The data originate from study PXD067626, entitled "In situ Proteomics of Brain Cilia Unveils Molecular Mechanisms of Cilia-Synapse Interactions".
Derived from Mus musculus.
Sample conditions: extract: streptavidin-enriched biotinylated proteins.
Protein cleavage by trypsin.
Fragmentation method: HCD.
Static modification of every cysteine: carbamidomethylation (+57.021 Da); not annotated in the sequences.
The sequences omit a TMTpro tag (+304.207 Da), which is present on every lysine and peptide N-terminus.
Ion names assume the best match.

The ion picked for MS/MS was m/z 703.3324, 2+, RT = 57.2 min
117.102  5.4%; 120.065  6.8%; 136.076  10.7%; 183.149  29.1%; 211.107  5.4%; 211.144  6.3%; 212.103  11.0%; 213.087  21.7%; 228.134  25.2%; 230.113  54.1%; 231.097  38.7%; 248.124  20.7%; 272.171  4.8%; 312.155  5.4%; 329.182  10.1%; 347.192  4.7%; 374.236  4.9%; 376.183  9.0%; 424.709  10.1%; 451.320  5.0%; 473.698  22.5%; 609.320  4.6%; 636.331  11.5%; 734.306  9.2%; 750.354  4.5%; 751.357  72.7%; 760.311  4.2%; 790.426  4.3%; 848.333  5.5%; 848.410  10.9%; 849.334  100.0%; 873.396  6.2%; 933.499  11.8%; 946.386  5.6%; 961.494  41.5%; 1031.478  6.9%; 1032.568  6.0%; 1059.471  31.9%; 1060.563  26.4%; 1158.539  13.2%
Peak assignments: 120.07 = y1, 248.12 = y2, 347.19 = y3, 734.31 = b3, 849.33 = b4, 946.39 = b5, 1059.47 = b6, 1158.54 = b7, 230.11 = y2-H2O, 231.10 = y2-NH3, 329.18 = y3-H2O, 636.33 = b3-H3PO4, 751.36 = b4-H3PO4, 848.41 = b5-H3PO4, 961.49 = b6-H3PO4, 1060.56 = b7-H3PO4, 1031.48 = a6, 183.15 = int PI-CO, 211.14 = int PI, 213.09 = int DP, 228.13 = int VQ
Peptide: S[+79.9663]FDDPIVQT, probability 99%
Calculated monoisotopic mass: 1404.6499 Da; Intensity explained: 79%; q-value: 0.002; From protein: Heat shock 70 kDa protein 4L (Hspa4l, P48722); Residues: 74-82; Organism: Mus musculus; Precursor neutral mass: 1404.650 Da